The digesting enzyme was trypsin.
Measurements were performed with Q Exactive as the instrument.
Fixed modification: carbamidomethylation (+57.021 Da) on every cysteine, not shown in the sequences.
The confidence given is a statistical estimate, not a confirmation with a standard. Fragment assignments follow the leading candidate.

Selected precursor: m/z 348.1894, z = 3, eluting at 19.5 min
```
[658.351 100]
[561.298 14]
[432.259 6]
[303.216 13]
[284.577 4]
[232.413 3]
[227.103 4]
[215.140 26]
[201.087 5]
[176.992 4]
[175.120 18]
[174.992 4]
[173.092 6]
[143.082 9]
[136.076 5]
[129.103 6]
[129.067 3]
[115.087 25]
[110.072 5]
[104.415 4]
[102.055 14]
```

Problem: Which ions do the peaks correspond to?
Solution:
  102.055 E immonium
  115.087 a2
  143.082 b2
  173.092 internal AE-CO
  175.120 y1
  201.087 internal AE
  227.103 internal PE
  303.216 y2
  432.259 y3
  561.298 y4
  658.351 y5

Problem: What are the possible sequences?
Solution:
- AAEIPEEKR (99%)

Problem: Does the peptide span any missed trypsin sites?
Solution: The count is 1, after K8.